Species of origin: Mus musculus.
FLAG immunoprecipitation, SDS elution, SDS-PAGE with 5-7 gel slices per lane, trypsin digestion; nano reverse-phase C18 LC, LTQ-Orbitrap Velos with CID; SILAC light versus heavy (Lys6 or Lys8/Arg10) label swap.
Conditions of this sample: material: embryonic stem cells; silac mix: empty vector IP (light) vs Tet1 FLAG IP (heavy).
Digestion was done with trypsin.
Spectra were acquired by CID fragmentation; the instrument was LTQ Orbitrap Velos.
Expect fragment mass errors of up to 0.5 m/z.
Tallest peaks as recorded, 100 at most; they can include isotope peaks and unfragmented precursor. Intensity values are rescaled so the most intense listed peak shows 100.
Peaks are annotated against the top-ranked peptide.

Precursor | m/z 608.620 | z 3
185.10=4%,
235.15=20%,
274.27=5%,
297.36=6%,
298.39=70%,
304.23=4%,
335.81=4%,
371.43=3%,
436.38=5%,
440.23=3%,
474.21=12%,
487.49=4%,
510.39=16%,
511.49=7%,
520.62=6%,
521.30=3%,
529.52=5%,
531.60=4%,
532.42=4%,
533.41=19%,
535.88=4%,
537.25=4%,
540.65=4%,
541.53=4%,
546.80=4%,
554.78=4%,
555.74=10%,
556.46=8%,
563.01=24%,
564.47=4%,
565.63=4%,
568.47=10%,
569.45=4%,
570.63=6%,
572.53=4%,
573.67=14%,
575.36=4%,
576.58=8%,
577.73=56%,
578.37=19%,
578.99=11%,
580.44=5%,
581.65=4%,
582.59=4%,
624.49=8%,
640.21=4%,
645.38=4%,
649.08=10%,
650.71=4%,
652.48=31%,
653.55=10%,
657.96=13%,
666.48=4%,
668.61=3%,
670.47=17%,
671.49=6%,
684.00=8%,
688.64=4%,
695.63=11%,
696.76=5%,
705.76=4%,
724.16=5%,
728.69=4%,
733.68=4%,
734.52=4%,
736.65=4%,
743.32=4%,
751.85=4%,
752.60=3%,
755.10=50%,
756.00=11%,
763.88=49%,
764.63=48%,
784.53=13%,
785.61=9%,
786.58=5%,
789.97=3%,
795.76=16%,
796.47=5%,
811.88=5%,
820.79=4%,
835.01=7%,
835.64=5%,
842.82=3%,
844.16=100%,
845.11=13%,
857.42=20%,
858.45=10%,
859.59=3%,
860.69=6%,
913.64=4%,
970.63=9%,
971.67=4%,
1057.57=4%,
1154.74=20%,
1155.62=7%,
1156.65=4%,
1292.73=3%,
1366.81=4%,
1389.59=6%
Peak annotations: 298.39 y2; 510.39 y4; 624.49 y5; 784.53 y6; 913.64 y7; 970.63 y8; 1057.57 y9; 529.52 y9^2; 1154.74 y10; 577.73 y10^2; 1366.81 y12; 684.00 y12^2; 795.76 y14^2; 844.16 y15^2; 563.01 y15^3; 235.15 b2; 670.47 b6; 335.81 b6^2; 657.96 b12^2; 763.88 b14^2; 304.23 b3-H2O; 652.48 b6-H2O; 649.08 b12-H2O^2; 755.10 b14-H2O^2; 511.49 y4 iso1; 653.55 b6-H2O iso1; 671.49 b6 iso1; 971.67 y8 iso1; 1155.62 y10 iso1
Interpretation: HPSK(+8)PDPSGEC(cam)NPDLR(+10)
Conf.: 99%
Also possible: -
PTMs: a heavy SILAC label on K4, carbamidomethylation on C11 and a heavy SILAC label on R16
Calculated monoisotopic mass: 1822.8387 Da
Matched intensity: 56%
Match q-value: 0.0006
Protein match: Histone-binding protein RBBP4 (Rbbp4, Q60972)
Protein positions: 157-172
Species: Mus musculus
Observed mass: 1822.838 Da
Residues the ladder does not order: S3-K4, P5-D6, P13-D14, L15-R16